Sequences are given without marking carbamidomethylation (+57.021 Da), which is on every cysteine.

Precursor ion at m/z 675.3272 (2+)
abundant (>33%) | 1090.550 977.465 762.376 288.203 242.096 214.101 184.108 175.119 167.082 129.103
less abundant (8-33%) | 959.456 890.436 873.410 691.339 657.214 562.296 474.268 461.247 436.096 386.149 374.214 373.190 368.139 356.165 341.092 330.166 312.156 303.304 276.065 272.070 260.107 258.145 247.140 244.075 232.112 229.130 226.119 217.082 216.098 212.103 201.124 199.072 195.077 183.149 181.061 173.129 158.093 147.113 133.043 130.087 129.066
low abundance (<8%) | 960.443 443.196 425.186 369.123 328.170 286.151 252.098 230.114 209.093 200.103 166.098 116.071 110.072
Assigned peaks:
y1: 175.119
y3: 374.214
y4: 461.247
y5: 562.296
y6: 691.339
y7: 762.376
y8: 890.436
y9: 977.465
y10: 1090.550
b2: 260.107
b3: 373.190
y1-NH3: 158.093
y2-NH3: 286.151
y8-NH3: 873.410
y9-H2O: 959.456
y9-NH3: 960.443
b2-H2O: 242.096
b3-NH3: 356.165
b4-NH3: 443.196
a2: 232.112
Assignment: QMISQAETSAQR (very strong)
PTMs: none
Monoisotopic mass: 1348.6405 Da
Precursor mass error: -0.5 ppm
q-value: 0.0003
Protein match: CBY1-interacting BAR domain-containing protein 2 (Cibar2, Q3V2J0)
Residues: 140-151

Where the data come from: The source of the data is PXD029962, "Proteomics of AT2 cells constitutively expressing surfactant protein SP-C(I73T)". Sample: Mus musculus. Recorded for this sample: strain: C57BL/6J; material: isolated lung alveolar type 2 cells; genotype: Sftpc I73T knock-in (I73T/CreERT). The protease used was trypsin. Data were collected with HCD fragmentation on Q Exactive HF.